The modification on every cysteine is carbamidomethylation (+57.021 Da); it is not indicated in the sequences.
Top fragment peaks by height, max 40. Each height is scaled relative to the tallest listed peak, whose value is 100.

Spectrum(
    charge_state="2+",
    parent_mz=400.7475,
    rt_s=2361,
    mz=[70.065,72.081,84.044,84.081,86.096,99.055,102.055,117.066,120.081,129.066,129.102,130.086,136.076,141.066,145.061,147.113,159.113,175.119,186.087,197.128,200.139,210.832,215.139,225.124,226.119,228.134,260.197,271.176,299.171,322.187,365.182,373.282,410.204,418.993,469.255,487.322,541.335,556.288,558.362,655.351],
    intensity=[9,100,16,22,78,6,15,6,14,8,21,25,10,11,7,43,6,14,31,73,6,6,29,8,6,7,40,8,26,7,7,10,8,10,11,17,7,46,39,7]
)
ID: ELANILK
Posterior probability: 90%
Formula: C36H65N9O11 | Error: +0.1 ppm | Bonds covered: 5 of 6 | Neutral mass: 799.480 Da | Residues whose order the peaks leave open: E1-L2
Fragment assignments: 84.044 (immonium E-H2O) | 84.081 (immonium K-NH3) | 86.096 (immonium L/I) | 102.055 (a1) | 129.102 (y1-H2O) | 130.086 (y1-NH3) | 147.113 (y1) | 215.139 (a2) | 225.124 (b2-H2O) | 260.197 (y2) | 271.176 (y5-NH3 2+) | 299.171 (int(LAN)) | 373.282 (y3) | 410.204 (b4-H2O) | 487.322 (y4) | 541.335 (y5-NH3) | 558.362 (y5)

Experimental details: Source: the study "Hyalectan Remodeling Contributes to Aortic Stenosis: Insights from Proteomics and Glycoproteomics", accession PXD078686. Taxon: Homo sapiens. Recorded for this sample: material: aortic valve leaflet; extract: 4 M guanidine hydrochloride extract (core matrisome), deglycosylated. Digestion was done with trypsin. Mass spectrometer: Q Exactive HF. Fragmentation method: HCD.